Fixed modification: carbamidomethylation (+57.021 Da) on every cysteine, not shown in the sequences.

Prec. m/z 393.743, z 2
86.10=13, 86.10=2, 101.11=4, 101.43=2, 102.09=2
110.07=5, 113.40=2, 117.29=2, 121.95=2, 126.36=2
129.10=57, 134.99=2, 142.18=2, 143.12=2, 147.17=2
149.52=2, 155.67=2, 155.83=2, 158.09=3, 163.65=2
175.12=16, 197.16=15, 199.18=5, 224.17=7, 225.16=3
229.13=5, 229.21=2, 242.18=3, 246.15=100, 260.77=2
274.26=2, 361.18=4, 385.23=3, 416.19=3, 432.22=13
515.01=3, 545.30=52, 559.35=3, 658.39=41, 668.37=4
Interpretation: KLIADAR [likely]; else KLLADAR [unlikely]
These differ only by I and L, which have the same mass.
Observed mass: 785.471 Da
Peak annotations under the best match:
  86.10 imm L/I
  101.11 a1
  158.09 y1-NH3
  175.12 y1
  224.17 b2-H2O
  225.16 b2-NH3
  229.13 y2-NH3
  242.18 b2
  246.15 y2
  361.18 y3
  385.23 parent-NH3++
  432.22 y4
  545.30 y5
  658.39 y6

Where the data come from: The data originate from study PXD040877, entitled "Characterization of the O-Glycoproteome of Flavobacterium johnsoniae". Sample from Flavobacterium johnsoniae UW101. Sample conditions: strain: UW101; material: soluble fraction; extract: SDS-PAGE gel bands, trypsin digest. Proteins were digested with trypsin. Instrument = Orbitrap Fusion Lumos.